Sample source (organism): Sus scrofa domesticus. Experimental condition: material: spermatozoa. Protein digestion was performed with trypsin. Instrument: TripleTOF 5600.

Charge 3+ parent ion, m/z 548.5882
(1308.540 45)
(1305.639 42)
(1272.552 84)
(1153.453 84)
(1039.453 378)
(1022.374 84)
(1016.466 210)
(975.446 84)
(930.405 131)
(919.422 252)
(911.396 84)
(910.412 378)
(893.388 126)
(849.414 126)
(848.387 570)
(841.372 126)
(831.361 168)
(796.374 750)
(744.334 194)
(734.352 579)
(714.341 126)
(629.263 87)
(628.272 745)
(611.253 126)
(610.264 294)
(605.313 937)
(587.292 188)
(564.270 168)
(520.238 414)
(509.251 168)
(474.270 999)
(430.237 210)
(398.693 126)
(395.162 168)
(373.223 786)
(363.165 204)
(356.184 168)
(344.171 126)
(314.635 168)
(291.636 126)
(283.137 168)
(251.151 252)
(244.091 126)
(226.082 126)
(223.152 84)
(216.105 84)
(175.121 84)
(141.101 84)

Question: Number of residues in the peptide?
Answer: 14 residues in total.

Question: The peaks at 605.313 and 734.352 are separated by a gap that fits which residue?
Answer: For a gap of 129.039, the match is glutamate (E), with residue mass 129.043.

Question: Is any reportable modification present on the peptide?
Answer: Yes, as follows: oxidation on M3.

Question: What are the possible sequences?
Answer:
1. HLM[+15.9949]ETPANEMTPTR [very strong, 99%]

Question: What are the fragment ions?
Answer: 175.121 (y1+) | 373.223 (y3+) | 474.270 (y4+) | 605.313 (y5+) | 734.352 (y6+) | 848.387 (y7+) | 919.422 (y8+) | 1016.466 (y9+) | 251.151 (b2+) | 628.272 (b5+) | 363.165 (b6++) | 796.374 (b7+) | 398.693 (b7++) | 910.412 (b8+) | 1039.453 (b9+) | 520.238 (b9++) | 587.292 (y5-H2O+) | 831.361 (y7-NH3+) | 610.264 (b5-H2O+) | 893.388 (b8-NH3+) | 1153.453 (b10-NH3+) | 223.152 (a2+) | 226.082 (int NE-H2O) | 244.091 (int NE)

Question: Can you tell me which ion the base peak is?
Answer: Ion: y4+. m/z: 474.270. Corresponds to the last 4 residues (TPTR), charge 1+.

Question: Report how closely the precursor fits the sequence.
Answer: We calculate m/z 548.5887, so the error is -0.9 ppm.

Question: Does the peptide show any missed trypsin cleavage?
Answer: Missed sites: 0.

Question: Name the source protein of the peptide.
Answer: Cytosol aminopeptidase (LAP3, P28839), residues 201 to 214 (other genes whose proteins hold it: 5).